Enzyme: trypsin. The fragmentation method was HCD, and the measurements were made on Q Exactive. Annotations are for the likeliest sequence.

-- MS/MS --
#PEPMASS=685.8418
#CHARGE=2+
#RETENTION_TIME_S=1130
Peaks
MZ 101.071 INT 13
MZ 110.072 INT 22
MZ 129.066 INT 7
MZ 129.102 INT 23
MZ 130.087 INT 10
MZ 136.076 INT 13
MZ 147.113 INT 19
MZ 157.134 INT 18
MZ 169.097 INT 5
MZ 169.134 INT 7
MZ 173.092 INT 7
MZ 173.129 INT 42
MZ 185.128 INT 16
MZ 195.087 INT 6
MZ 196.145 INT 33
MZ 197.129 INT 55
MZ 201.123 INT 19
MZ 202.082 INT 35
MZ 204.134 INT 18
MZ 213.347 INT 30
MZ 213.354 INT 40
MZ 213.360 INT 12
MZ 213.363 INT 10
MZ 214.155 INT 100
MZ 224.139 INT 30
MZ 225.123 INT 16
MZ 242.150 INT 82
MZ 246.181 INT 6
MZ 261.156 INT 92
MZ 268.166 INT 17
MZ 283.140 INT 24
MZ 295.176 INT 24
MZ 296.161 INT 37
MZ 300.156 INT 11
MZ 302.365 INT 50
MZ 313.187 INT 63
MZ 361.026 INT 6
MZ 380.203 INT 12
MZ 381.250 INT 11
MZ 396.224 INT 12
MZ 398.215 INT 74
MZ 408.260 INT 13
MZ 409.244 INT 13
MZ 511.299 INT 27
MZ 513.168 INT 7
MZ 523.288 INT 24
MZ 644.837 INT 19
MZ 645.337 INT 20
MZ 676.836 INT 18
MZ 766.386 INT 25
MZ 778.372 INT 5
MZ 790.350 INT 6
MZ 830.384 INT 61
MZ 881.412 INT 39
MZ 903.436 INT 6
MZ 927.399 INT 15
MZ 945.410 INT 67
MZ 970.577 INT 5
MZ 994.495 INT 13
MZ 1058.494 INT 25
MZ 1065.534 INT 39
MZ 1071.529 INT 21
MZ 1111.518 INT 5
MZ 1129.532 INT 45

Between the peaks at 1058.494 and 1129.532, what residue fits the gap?
The peaks are 71.038 apart, matching alanine (A) with residue mass 71.037.

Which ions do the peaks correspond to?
{"y1 +K": 147.113, "y2 +G": 204.134, "y3 +G": 261.156, "y4 +H": 398.215, "y5 +I": 511.299, "y8 +GM[+15.9949]D": 830.384, "y9 +D": 945.410, "y10 +L": 1058.494, "y11 +A": 1129.532, "b2 +QL": 242.150, "b3 +A": 313.187, "y1-H2O": 129.102, "y1-NH3": 130.087, "y4-H2O": 380.203, "y8-CH4SO": 766.386, "y9-CH4SO": 881.412, "y9-H2O": 927.399, "y10-CH4SO": 994.495, "y11-CH4SO": 1065.534, "y11-H2O": 1111.518, "b2-H2O": 224.139, "b2-NH3": 225.123, "b3-H2O": 295.176, "b3-NH3": 296.161, "b4-H2O": 408.260, "b4-NH3": 409.244, "b5-H2O": 523.288, "a1": 101.071, "a2": 214.155, "parent-H2O^2": 676.836, "int LA-CO": 157.134, "int LA": 185.128, "int HG": 195.087, "int ALD": 300.156, "Imm-H": 110.072}

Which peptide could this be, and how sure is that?
QLALDGM[+15.9949]DIHGGK
Confidence in the match: high, 99%

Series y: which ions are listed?
y1, y2, y3, y4, y5, y8, y9, y10 and y11.

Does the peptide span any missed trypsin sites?
No, none.